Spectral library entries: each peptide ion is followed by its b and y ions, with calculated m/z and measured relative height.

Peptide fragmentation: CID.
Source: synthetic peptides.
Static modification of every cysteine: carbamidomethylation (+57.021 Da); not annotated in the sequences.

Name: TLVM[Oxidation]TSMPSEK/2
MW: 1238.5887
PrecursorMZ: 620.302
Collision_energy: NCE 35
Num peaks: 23
215.139 13 b2+
276.155 1 y2+
296.144 1 y5++
314.207 9 b3+
363.187 3 y3+
390.184 1 y7++
460.240 61 y4+
461.243 19 b4+
463.702 4 y8++
513.236 100 y9++
562.291 7 b5+
569.778 4 y10++
591.281 16 y5+
649.323 4 b6+
678.313 20 y6+
779.360 29 y7+
780.363 26 b7+
877.416 1 b8+
926.396 46 y8+
964.448 1 b9+
1025.464 32 y9+
1093.490 5 b10+
1138.548 1 y10+

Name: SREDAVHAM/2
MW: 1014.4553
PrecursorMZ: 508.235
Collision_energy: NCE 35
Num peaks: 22
150.058 1 y1+
221.095 4 y2+
229.115 1 y4++
244.140 1 b2+
280.127 1 b5++
322.147 1 y6++
329.661 1 b6++
358.154 11 y3+
373.183 1 b3+
398.191 100 b7++
433.709 59 b8++
457.223 1 y4+
464.719 1 y8++
488.210 9 b4+
528.260 4 y5+
559.247 4 b5+
643.287 1 y6+
658.315 50 b6+
772.329 1 y7+
795.374 9 b7+
866.411 1 b8+
928.431 1 y8+

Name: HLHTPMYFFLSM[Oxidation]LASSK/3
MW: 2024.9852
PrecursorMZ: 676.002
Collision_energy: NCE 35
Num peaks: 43
194.608 1 b3++
234.145 3 y2+
245.132 1 b4++
251.150 1 b2+
253.153 1 y5++
321.177 26 y3+
359.179 1 b6++
370.186 3 y7++
388.209 1 b3+
392.214 13 y4+
426.728 3 y8++
440.710 4 b7++
489.257 3 b4+
500.263 6 y9++
505.298 16 y5+
514.245 13 b8++
573.797 8 y10++
586.310 1 b5+
587.779 27 b9++
644.321 28 b10++
652.333 46 y6+
687.837 6 b11++
717.350 3 b6+
739.365 18 y7+
761.354 11 b12++
769.375 13 y13++
817.897 28 b13++
819.899 3 y14++
852.450 9 y8+
853.415 100 b14++
880.413 4 b7+
888.428 5 y15++
896.931 14 b15++
940.447 9 b16++
944.970 1 y16++
999.518 5 y9+
1027.482 3 b8+
1146.586 1 y10+
1174.550 1 b9+
1287.634 1 b10+
1309.650 1 y11+
1374.666 1 b11+
1537.743 1 y13+

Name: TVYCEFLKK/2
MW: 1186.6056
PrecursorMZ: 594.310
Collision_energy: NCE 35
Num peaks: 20
201.123 7 b2+
268.184 1 y4++
275.208 3 y2+
332.705 1 y5++
364.187 2 b3+
388.292 2 y3+
412.720 1 y6++
494.252 100 y7++
521.257 1 b8++
524.217 1 b4+
535.360 7 y4+
543.786 10 y8++
653.260 1 b5+
664.403 10 y5+
800.328 2 b6+
824.433 21 y6+
913.412 3 b7+
987.497 73 y7+
1041.507 1 b8+
1086.565 1 y8+

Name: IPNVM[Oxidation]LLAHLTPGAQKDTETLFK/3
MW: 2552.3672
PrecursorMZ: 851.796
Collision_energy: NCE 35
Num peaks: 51
294.181 8 y2+
319.181 1 y5++
325.187 4 b3+
369.705 2 y6++
407.265 8 y3+
424.255 6 b4+
427.219 7 y7++
491.266 7 y8++
503.281 26 b9++
508.313 14 y4+
555.295 8 y9++
559.823 13 b10++
571.291 5 b5+
590.814 8 y10++
610.347 38 b11++
619.325 6 y11++
637.356 5 y5+
658.873 11 b12++
667.851 100 y12++
684.375 24 b6+
687.384 16 b13++
718.375 33 y13++
738.403 17 y6+
797.459 33 b7+
843.446 79 y15++
868.496 10 b8+
878.965 14 y16++
908.493 17 b17++
935.507 24 y17++
981.525 14 y8+
992.049 18 y18++
1005.555 18 b9+
1023.538 16 b19++
1065.567 34 y19++
1109.584 9 y9+
1115.101 13 y20++
1118.639 20 b10+
1130.604 7 b21++
1172.122 20 y21++
1180.621 3 y10+
1219.687 42 b11+
1220.649 17 y22++
1237.642 15 y11+
1316.740 7 b12+
1334.695 45 y12+
1373.761 2 b13+
1435.743 8 y13+
1444.798 6 b14+
1548.827 3 y14+
1572.857 3 b15+
1685.886 2 y15+

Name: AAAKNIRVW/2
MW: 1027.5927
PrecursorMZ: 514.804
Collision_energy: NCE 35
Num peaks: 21
205.097 8 y1+
214.119 3 b3+
287.179 1 y4++
304.166 5 y2+
342.214 8 b4+
344.200 1 y5++
363.224 23 b7++
408.248 34 y6++
412.759 33 b8++
443.767 69 y7++
456.257 10 b5+
460.267 16 y3+
479.285 27 y8++
569.341 6 b6+
573.351 27 y4+
687.394 100 y5+
725.442 7 b7+
815.489 14 y6+
824.510 7 b8+
886.526 10 y7+
957.563 1 y8+

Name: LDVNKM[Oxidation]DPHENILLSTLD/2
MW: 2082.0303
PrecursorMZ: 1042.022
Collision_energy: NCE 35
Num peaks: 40
328.187 1 b3+
348.177 1 y3+
435.209 2 y4+
442.230 3 b4+
533.753 1 b9++
548.293 5 y5+
570.325 4 b5+
577.806 1 y10++
626.333 1 y11++
655.296 3 b11++
661.377 8 y6+
683.846 1 y12++
711.838 9 b12++
717.360 5 b6+
768.380 35 b13++
774.461 2 y7+
821.411 3 y14++
824.922 60 b14++
832.387 95 b7+
868.438 21 b15++
878.433 9 y15++
888.504 3 y8+
918.962 26 b16++
927.967 29 y16++
929.440 4 b8+
975.504 45 b17++
1017.546 1 y9+
1066.499 6 b9+
1154.605 2 y10+
1195.541 11 b10+
1251.658 100 y11+
1309.584 4 b11+
1366.685 5 y12+
1422.668 20 b12+
1513.720 5 y13+
1535.752 19 b13+
1641.815 1 y14+
1648.836 8 b14+
1735.868 1 b15+
1836.916 1 b16+

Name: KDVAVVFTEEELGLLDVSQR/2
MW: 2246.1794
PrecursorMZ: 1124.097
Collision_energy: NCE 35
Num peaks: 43
343.198 4 b3+
390.210 13 y3+
414.235 2 b4+
489.278 32 y4+
513.303 14 b5+
565.314 1 y10++
604.305 28 y5+
612.372 23 b6+
624.311 1 b11++
680.853 1 b12++
694.357 1 y12++
709.364 1 b13++
717.389 33 y6+
744.881 1 y13++
759.440 19 b7+
818.415 1 y14++
822.448 1 b15++
830.473 24 y7+
860.488 10 b8+
867.949 3 y15++
887.495 100 y8+
917.483 1 y16++
929.496 3 b17++
953.002 3 y17++
989.530 56 b9+
1000.579 45 y9+
1002.536 4 y18++
1129.621 11 y10+
1247.615 25 b11+
1258.664 36 y11+
1360.699 55 b12+
1387.706 33 y12+
1417.721 14 b13+
1488.754 50 y13+
1530.805 26 b14+
1635.822 76 y14+
1643.889 22 b15+
1734.891 46 y15+
1758.916 18 b16+
1833.959 11 y16+
1857.984 17 b17+
1904.996 4 y17+
1945.016 3 b18+

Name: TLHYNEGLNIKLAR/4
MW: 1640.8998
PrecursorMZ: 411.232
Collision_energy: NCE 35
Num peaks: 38
175.119 4 y1+
180.124 1 y3++
215.139 5 b2+
238.826 1 y6+++
244.171 3 y4++
246.156 4 y2+
258.134 1 b4++
276.520 4 y7+++
295.527 3 y8+++
315.156 7 b5++
352.198 7 b3+
357.735 15 y6++
359.240 10 y3+
379.677 22 b6++
408.188 1 b7++
414.277 2 y7++
442.787 100 y8++
464.730 3 b8++
466.258 5 b12+++
476.597 35 y12+++
487.335 7 y4+
507.309 27 y9++
514.291 37 y13+++
515.261 15 b4+
521.751 3 b9++
564.330 5 y10++
578.293 4 b10++
600.419 2 y5+
629.304 4 b5+
714.462 1 y6+
734.401 1 b13++
758.347 1 b6+
815.368 1 b7+
827.546 1 y7+
884.568 1 y8+
928.452 1 b8+
1042.495 1 b9+
1155.579 1 b10+

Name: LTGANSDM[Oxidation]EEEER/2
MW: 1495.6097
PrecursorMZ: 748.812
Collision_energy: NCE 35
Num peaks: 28
215.139 2 b2+
272.160 3 b3+
304.162 25 y2+
343.198 14 b4+
433.204 36 y3+
457.241 13 b5+
477.179 1 y7++
520.695 2 y8++
544.273 8 b6+
562.247 33 y4+
577.717 26 y9++
613.236 8 y10++
641.746 100 y11++
659.299 15 b7+
691.289 30 y5+
692.270 66 y12++
806.335 4 b8+
838.325 48 y6+
935.378 10 b9+
953.352 68 y7+
1040.384 95 y8+
1064.420 9 b10+
1154.427 89 y9+
1193.463 12 b11+
1225.464 9 y10+
1282.485 40 y11+
1322.505 8 b12+
1383.533 2 y12+

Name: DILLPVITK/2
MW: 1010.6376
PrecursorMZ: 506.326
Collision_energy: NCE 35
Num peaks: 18
147.113 1 y1+
229.118 36 b2+
248.160 1 y2+
279.186 1 y5++
335.729 1 y6++
342.202 27 b3+
361.245 1 y3+
392.271 4 y7++
448.813 1 y8++
455.286 27 b4+
460.313 1 y4+
552.339 1 b5+
557.366 50 y5+
651.408 1 b6+
670.450 39 y6+
764.492 1 b7+
783.534 100 y7+
865.539 1 b8+

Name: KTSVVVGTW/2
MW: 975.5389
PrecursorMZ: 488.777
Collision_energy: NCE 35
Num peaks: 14
205.097 1 y1+
306.145 1 y2+
307.697 3 b6++
386.732 2 b8++
416.250 21 b4+
462.235 34 y4+
515.319 64 b5+
561.303 22 y5+
614.387 100 b6+
660.372 2 y6+
671.409 12 b7+
747.404 3 y7+
772.456 78 b8+
848.451 1 y8+

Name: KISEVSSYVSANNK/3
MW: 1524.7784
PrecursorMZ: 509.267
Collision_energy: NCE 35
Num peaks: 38
147.113 1 y1+
165.113 1 b3++
188.103 1 y3++
229.634 1 b4++
242.186 1 b2+
261.156 2 y2+
267.138 8 y5++
279.168 1 b5++
316.672 14 y6++
322.684 2 b6++
329.218 1 b3+
366.200 1 b7++
375.199 10 y3+
398.203 6 y7++
441.719 5 y8++
446.236 24 y4+
447.732 21 b8++
458.261 3 b4+
485.235 5 y9++
497.266 88 b9++
533.268 100 y5+
540.782 20 b10++
557.329 7 b5+
576.301 4 b11++
599.291 1 y11++
632.336 34 y6+
633.322 9 b12++
642.807 1 y12++
644.361 6 b6+
690.344 5 b13++
699.349 3 y13++
731.393 8 b7+
795.400 4 y7+
882.432 1 y8+
894.457 20 b8+
969.464 1 y9+
993.525 4 b9+
1068.532 1 y10+